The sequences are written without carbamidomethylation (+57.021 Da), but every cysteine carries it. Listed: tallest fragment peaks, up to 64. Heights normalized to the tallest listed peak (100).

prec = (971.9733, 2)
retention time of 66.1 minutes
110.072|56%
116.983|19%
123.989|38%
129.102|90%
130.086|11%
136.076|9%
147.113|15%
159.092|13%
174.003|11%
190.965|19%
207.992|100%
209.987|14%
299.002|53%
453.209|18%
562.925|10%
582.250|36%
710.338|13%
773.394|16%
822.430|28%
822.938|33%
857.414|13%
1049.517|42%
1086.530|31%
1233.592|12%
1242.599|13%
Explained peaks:
- 110.072: H immonium
- 129.102: y1-H2O
- 130.086: y1-NH3
- 147.113: y1
- 453.209: b4
- 582.250: b5
- 857.414: b7
- 1086.530: y10
- 1233.592: y11
Proposed peptide: DSLHEKFPDAGEDELLK
Assignment confidence: probable, 90%
Not ruled out: none
Mods: none
Molecular formula: C85H131N21O31
Theoretical neutral mass: 1941.9320 Da
Precursor mass error: +0.0 ppm
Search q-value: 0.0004
From protein: Ras GTPase-activating-like protein IQGAP1 (IQGAP1, P46940)
Species: Homo sapiens

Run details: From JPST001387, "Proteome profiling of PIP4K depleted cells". Species: Homo sapiens. Recorded for this sample: strain: U2OS; material: cells. Proteins were subjected to digestion with trypsin. The data come from Q Exactive.